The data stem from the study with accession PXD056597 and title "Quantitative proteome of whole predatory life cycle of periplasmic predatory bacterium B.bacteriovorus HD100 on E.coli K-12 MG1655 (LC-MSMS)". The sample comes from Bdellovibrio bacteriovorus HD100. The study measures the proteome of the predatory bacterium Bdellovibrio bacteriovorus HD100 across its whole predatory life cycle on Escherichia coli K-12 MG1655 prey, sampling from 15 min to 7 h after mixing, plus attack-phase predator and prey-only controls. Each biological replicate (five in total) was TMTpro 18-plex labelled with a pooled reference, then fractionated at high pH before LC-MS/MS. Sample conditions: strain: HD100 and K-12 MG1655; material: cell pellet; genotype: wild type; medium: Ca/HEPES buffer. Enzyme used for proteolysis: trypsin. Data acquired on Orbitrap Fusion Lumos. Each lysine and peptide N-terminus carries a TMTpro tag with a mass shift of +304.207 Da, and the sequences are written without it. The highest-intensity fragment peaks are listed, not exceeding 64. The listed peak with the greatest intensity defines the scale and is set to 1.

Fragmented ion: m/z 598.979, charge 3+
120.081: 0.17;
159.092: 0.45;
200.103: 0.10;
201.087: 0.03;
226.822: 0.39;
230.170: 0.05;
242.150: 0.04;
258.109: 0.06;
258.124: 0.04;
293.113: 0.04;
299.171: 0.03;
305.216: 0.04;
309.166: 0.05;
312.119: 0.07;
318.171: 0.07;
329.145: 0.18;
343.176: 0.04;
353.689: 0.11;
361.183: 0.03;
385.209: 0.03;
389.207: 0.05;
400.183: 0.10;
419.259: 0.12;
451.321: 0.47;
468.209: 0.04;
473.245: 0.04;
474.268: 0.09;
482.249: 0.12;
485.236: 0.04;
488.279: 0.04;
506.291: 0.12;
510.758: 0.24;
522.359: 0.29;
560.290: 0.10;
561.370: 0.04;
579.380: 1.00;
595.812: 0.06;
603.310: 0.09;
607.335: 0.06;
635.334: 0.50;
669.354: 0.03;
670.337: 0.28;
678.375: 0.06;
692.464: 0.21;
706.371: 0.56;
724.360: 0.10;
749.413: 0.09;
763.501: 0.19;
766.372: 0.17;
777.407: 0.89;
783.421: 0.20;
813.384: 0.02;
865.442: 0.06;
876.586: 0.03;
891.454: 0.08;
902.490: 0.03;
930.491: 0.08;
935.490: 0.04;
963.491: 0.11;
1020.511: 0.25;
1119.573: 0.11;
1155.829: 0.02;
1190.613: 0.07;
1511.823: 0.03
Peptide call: YSDLFVYELGER [very likely]
Formula: C77[13C]7H124N16[15N]2O25 | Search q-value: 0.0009 | Source protein: TolB protein (Bd0632, Q6MQ52) | Species: Bdellovibrio bacteriovorus | Measured neutral mass: 1793.915 Da
Peak annotations:
120.08,F immonium
305.22,cleaved tag
343.18,y3-H2O
361.18,y3
474.27,y4
603.31,y5
670.34,b3
766.37,y6
783.42,b4
865.44,y7
902.49,a5
930.49,b5
Probable co-eluting peptide: NSEAAWGVAQEAIAIGAK, 4+, precursor 599.34. Ions: y1 451.32, b2 506.29, y2 522.36, y3 579.38, b3 635.33, y4 692.46, b4 706.37, y5 763.50, b5 777.41, y6 876.59, b6 963.49, b7 1020.51, b8 1119.57, b9 1190.61